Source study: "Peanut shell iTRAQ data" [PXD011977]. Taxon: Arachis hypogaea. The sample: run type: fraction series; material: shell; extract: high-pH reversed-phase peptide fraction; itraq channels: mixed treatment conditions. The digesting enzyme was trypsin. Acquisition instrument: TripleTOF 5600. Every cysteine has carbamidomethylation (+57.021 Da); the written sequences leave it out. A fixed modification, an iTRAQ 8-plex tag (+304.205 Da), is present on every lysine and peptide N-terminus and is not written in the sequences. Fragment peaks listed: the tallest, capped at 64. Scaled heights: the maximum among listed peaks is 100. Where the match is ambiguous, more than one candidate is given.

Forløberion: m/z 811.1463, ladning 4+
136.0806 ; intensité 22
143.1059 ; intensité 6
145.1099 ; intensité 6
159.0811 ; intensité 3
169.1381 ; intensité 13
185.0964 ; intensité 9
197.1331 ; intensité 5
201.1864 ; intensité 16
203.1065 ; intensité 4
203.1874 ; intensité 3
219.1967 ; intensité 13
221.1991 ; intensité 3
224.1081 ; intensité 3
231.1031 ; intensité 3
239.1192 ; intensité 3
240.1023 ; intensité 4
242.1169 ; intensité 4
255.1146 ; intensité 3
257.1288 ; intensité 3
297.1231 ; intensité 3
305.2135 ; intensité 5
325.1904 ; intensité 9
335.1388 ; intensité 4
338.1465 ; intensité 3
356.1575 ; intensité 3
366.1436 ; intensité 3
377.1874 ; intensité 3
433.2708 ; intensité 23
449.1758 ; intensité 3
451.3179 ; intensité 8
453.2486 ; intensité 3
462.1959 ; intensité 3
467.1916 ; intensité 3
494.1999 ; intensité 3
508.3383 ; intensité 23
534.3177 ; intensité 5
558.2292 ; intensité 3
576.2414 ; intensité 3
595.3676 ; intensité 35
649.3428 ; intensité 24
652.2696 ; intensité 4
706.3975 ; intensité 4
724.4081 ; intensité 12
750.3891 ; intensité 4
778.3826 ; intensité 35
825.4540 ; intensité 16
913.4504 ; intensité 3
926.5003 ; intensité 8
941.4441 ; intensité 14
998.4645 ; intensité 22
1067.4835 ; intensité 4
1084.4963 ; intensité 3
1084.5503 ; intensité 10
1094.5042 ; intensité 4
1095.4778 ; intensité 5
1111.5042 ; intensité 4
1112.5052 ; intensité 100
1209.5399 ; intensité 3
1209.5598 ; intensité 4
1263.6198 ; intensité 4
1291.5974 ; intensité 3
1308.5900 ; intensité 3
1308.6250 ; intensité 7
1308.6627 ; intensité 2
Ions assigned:
451.3179 y1
508.3383 y2
595.3676 y3
724.4081 y4
825.4540 y5
926.5003 y6
433.2708 b1
534.3177 b2
649.3428 b3
778.3826 b4
941.4441 b5
998.4645 b6
1112.5052 b7
1209.5598 b8
1308.6250 b9
706.3975 y4-H2O
1094.5042 b7-H2O
1095.4778 b7-NH3
1291.5974 b9-NH3
750.3891 a4
913.4504 a5
Possible peptides:
1) QTDEYGNPVQQGGGTTGYGTTTESGK (99%)
PTMs: only the fixed ones
Precursor error: -2.2 ppm
Share of listed intensity explained: 62%
Bond coverage: 15 of 25
Measured neutral mass: 3240.556 Da
Stretches of unproven order: Q10-T20